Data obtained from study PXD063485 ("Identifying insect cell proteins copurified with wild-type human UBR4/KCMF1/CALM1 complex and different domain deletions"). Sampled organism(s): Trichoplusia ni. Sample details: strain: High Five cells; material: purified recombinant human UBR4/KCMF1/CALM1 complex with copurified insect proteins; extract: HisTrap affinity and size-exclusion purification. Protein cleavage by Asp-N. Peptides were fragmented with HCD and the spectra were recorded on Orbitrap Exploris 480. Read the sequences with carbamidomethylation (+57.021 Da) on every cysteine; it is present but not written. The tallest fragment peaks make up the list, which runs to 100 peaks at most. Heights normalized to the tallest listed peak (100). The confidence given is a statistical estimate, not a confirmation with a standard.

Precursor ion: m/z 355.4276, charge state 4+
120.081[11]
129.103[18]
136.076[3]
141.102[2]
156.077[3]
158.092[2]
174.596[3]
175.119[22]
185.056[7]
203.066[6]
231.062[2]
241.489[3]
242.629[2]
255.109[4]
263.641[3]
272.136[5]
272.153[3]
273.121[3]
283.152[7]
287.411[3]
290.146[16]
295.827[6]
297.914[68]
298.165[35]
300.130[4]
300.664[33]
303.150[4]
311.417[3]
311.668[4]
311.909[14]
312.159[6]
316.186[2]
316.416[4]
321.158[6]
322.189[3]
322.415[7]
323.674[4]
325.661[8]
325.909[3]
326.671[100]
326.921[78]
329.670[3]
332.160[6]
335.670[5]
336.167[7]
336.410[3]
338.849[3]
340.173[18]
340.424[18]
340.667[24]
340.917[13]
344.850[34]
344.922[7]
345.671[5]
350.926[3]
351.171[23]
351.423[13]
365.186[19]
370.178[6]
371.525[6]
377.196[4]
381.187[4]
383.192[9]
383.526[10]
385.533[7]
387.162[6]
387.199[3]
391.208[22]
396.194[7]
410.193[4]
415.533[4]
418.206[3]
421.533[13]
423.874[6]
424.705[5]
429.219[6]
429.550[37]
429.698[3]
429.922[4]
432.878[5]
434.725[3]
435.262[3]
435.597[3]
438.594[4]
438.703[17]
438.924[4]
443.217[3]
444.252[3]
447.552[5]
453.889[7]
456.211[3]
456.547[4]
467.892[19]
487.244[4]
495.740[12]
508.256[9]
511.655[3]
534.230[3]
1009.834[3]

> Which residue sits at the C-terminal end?
That is arginine (R).

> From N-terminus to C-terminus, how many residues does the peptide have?
Number of residues: 11.

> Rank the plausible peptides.
DDRFREGPRDR
Match probability: 0.99

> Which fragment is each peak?
immonium F	120.081
y1-NH3	158.092
y1	175.119
a2	203.066
b2	231.062
y4-NH3(2+)	263.641
y2-H2O	272.136
y4(2+)	272.153
y2-NH3	273.121
y2	290.146
y7(3+)	295.827
y9(4+)	297.914
y9(4+)+i	298.165
y5(2+)	300.664
y10(4+)	326.671
y10(4+)+i	326.921
y8(3+)	344.850
b5(2+)	345.671
precursor-H2O(4+)	350.926
precursor-NH3(4+)	351.171
precursor-NH3(4+)+i	351.423
y6(2+)	365.186
b3	387.162
b6(2+)	410.193
b10(3+)	415.533
y3-NH3	429.219
b7-H2O(2+)	429.698
y7-NH3(2+)	434.725
b7(2+)	438.703
y8-NH3(2+)	508.256
b4	534.230